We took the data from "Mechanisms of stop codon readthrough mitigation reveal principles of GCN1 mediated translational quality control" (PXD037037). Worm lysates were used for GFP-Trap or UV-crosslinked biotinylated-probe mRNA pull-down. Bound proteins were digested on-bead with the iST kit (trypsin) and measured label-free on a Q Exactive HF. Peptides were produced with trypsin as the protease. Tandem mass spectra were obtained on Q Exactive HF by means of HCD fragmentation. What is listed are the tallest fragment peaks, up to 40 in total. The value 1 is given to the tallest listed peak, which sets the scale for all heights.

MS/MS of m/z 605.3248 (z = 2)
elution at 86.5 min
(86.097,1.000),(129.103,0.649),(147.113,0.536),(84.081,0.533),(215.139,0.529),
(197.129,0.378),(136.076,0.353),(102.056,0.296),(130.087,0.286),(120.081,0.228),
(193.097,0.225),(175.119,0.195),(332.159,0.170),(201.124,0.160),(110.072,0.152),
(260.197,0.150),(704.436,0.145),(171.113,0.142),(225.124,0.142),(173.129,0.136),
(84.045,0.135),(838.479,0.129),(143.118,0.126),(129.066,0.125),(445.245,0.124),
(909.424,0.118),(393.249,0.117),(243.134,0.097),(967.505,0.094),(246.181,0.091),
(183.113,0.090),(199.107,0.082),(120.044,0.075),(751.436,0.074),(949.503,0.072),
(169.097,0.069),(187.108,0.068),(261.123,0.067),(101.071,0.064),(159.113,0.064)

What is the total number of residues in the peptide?
Length: 11 residues.

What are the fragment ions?
y1 +K 147.113; y2 +V 246.181; y3 +F 393.249; y7 751.436; y8 +S 838.479; y9 +E 967.505; b2 +EI 243.134; y1-18 129.103; y1-17 130.087; y9-18 949.503; b2-18 225.124; a1 102.056; a2 215.139; imm E-18 84.045; imm K-17 84.081; imm L/I 86.097; imm F 120.081

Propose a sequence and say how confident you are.
EIESGSTLFVK
Posterior probability: 0.99

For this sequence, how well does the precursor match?
theoretical_mz=605.3217; error=+5.1 ppm.

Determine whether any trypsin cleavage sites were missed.
No.

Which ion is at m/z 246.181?
m/z 246.181 is labelled y2, which refers to the last 2 residues (VK), charge 1+.

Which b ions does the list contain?
b2.